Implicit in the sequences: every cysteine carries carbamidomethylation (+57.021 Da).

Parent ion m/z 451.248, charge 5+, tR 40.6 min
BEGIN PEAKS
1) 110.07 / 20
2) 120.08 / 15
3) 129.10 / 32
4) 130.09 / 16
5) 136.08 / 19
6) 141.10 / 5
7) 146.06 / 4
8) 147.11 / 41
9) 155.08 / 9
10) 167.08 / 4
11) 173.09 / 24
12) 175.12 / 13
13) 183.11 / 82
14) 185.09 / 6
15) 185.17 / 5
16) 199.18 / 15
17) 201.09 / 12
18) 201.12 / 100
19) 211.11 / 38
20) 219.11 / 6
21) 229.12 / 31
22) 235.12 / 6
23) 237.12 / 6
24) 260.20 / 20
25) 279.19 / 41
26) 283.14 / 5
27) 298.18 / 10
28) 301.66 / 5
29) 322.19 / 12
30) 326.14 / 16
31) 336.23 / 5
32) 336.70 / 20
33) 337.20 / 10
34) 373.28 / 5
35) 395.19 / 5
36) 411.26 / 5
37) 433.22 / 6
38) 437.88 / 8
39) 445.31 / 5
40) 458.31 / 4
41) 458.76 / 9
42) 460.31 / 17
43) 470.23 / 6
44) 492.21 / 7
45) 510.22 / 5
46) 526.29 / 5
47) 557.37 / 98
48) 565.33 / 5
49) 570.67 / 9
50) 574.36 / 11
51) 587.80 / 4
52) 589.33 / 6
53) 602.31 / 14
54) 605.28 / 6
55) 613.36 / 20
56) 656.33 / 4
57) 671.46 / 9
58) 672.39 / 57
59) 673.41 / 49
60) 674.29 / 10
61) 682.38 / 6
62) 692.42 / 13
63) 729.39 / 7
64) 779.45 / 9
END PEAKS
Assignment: AENDLNELKPLVHSPHAIVR
Est. probability: 90%
Modifications: none; Calculated monoisotopic mass: 2251.2073 Da; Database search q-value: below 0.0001
Explained peaks: {"y1": 175.12, "y4": 458.31, "y6": 692.42, "y7": 779.45, "y8 2+": 458.76, "y11 2+": 613.36, "y15 3+": 570.67, "b2": 201.09, "a2": 173.09, "immonium H": 110.07}

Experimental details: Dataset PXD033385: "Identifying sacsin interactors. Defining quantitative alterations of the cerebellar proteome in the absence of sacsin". Species in the dataset: Homo sapiens and Mus musculus. The sample: strain: C57BL/6; material: cerebellum; genotype: wild type; extract: whole tissue lysate (8 M urea); method: Orbitrap Exploris 480. Enzyme used for proteolysis: trypsin. Which fragmentation method? HCD.